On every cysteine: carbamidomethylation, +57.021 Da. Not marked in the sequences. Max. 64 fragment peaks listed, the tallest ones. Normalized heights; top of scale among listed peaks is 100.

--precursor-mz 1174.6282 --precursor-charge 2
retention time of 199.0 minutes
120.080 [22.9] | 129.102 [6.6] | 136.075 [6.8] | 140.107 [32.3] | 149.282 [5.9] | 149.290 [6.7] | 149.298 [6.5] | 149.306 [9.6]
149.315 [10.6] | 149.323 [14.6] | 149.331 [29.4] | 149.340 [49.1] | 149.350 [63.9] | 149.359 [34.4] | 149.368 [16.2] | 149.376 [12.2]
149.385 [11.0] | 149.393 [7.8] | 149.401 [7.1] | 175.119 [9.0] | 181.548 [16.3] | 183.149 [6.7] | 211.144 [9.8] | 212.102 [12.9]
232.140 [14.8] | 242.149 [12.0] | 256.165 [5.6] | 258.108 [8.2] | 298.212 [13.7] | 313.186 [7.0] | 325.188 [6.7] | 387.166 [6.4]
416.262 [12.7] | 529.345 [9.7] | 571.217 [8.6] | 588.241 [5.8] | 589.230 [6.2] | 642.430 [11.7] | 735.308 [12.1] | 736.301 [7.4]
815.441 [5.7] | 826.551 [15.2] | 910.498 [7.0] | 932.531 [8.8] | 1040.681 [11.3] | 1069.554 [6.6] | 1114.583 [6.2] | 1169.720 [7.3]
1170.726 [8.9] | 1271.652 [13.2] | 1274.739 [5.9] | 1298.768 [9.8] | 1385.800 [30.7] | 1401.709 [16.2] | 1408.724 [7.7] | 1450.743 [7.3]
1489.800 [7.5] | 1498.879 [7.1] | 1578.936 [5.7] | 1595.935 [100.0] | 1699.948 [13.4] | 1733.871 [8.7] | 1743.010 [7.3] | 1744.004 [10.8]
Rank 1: EGAFSNFPISEETIK(+56.03)LLK(+56.03)GR (90%)
Modified residues: propionylation on K15 and propionylation on K18
Intensity explained: 37%
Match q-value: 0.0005
Order taken from the database: E1-A3, F4-N6, T13-I14
Fragment matches: F immonium (120.080); y1 (175.119); y2 (232.140); b3 (258.108); b4-H2O (387.166); y3 (416.262); y4 (529.345); b6-H2O (588.241); b6-NH3 (589.230); y5 (642.430); b7-H2O (735.308); y6 (826.551); y8 (1040.681); y9 (1169.720); y9 isotope (1170.726); y10 (1298.768); y11 (1385.800); y12 (1498.879); y13 (1595.935); y14 (1743.010); y14 isotope (1744.004)

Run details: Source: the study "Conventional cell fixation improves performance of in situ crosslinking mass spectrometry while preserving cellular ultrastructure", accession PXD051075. Species in the dataset: Escherichia coli and Homo sapiens. The study tests whether pre-fixing cells with 4% formaldehyde, optionally followed by Triton X-100 permeabilization, preserves cell structure and improves in situ protein labeling and crosslinking for crosslinking mass spectrometry. These runs are monovalent NHS-ester labeling experiments in A549 lung carcinoma cells, comparing live cells with formaldehyde-fixed and fixed plus permeabilized cells, to measure the percent of the proteome labeled. Recorded for this sample: strain: A549; material: cells; treatment: 4% formaldehyde fixation; dose: 1 mM labeling reagent; time: 30 min labeling; medium: Ham's F-12K with 10% FBS. Enzyme: trypsin. The spectra come from Orbitrap Eclipse, and fragmentation was by HCD.